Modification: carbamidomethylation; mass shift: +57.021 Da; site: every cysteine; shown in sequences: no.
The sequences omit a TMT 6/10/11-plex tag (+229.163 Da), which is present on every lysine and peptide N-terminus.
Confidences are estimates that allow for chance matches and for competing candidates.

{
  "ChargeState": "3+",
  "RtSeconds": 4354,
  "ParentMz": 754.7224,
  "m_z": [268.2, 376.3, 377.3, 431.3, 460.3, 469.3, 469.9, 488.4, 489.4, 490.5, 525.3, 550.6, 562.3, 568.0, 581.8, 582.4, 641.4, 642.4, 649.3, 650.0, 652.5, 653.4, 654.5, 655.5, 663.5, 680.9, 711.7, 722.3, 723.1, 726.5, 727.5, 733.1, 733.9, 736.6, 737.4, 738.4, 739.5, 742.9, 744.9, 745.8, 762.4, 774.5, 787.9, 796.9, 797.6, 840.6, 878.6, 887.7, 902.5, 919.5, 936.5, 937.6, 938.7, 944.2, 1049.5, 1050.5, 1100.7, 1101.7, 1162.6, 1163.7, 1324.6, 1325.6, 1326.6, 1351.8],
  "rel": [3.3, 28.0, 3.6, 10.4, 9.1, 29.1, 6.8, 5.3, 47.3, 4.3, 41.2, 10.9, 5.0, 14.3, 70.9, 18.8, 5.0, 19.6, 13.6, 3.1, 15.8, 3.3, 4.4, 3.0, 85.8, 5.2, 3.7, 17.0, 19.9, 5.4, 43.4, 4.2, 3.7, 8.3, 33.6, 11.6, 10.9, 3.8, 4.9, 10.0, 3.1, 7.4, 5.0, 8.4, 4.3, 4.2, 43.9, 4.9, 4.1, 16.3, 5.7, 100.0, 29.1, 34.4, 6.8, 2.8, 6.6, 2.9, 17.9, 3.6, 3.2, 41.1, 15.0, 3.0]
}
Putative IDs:
- GGPGM[Oxidation]QEM[Oxidation]LYPTSYLK (confidence 98%)
PTMs: oxidation on M5 and oxidation on M8
Formula: C95[13C]8H162N20[15N]2O30S2
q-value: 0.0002
From protein: Dihydroxy-acid dehydratase (ilvD, Q31QL1)
Position in protein: 486-501
Precursor neutral mass: 2261.145 Da
Residues whose order the peaks leave open: G1-Q6
Annotation:
- 937.6: y6
- 663.5: b10 2+
- 581.8: b9 2+
- 489.4: y2
- 878.6: b14-H2O 2+
- 525.3: b8 2+
- 1325.6: b10
- 944.2: b15 2+
- 469.3: y6 2+
- 938.7: y6 isotope
- 376.3: y1
- 1162.6: b9
- 919.5: y6-H2O
- 652.5: y3
- 1326.6: b10 isotope
- 739.5: y4
- 745.8: y10 2+
- 796.9: b13-H2O 2+
- 736.6: y10-H2O 2+
- 1049.5: b8
- 1100.7: y7
- 680.9: y9 2+
- 887.7: b14 2+
- 654.5: b10-H2O 2+
- 490.5: y2 isotope
- 840.6: y5
- 902.5: b7
- 377.3: y1 isotope
- 1163.7: b9 isotope
- 653.4: y3 isotope
- 762.4: b12 2+
- 1101.7: y7 isotope
- 1050.5: b8 isotope

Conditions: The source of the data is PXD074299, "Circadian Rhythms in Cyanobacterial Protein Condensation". Taxon: Synechococcus elongatus PCC 7942 = FACHB-805. For digestion, trypsin was used. Fragment spectra were generated by CID and measured on Orbitrap Fusion Lumos. MS2 resolution: low (0.5 m/z tolerance).